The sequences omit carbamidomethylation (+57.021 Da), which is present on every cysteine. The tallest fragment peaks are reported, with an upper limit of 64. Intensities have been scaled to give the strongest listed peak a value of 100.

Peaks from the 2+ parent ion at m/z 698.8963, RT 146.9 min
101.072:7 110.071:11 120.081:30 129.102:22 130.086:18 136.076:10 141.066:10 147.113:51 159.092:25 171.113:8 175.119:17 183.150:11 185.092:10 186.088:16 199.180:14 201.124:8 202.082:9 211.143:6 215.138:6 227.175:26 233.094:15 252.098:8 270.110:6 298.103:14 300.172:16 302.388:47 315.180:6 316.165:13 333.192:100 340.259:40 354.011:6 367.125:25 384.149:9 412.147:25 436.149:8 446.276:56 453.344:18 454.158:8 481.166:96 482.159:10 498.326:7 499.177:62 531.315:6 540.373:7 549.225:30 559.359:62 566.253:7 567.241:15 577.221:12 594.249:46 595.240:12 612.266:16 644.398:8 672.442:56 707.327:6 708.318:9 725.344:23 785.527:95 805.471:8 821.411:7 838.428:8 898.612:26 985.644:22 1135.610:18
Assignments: 147.11 is y1, 333.19 is y2, 446.28 is y3, 559.36 is y4, 672.44 is y5, 785.53 is y6, 898.61 is y7, 985.64 is y8, 298.10 is b3, 412.15 is b4, 499.18 is b5, 612.27 is b6, 725.34 is b7, 838.43 is b8, 129.10 is y1-18, 130.09 is y1-17, 315.18 is y2-18, 316.17 is y2-17, 481.17 is b5-18, 594.25 is b6-18, 595.24 is b6-17, 708.32 is b7-17, 270.11 is a3, 384.15 is a4, 186.09 is int. AN, 199.18 is int. LL-28, 201.12 is int. SL, 202.08 is int. NS, 227.18 is int. LL, 300.17 is int. LW, 340.26 is int. LLI, 453.34 is int. LLIL, 101.07 is imm Q, 159.09 is imm W
Peptide call: [Gln->pyro-Glu]-QDANSLLILLWK
Probability: 99%
Molecular formula: C66H105N15O18
Mass error: +1.3 ppm
Share of listed intensity explained: 73%
Protein: Delta and Notch-like epidermal growth factor-related receptor (Dner, Q8JZM4)
Organism: Mus musculus
Measured neutral mass: 1395.778 Da
Order not shown by the fragments: Q1-A3

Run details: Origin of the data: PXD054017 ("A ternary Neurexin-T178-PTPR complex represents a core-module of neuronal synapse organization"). The study's record names Mus musculus and Rattus norvegicus. Recorded for this sample: material: brain membrane fraction; treatment: none (input membranes); method: Q Exactive HF-X, HCD top25. The proteins were cleaved with trypsin. Ions fragmented via HCD.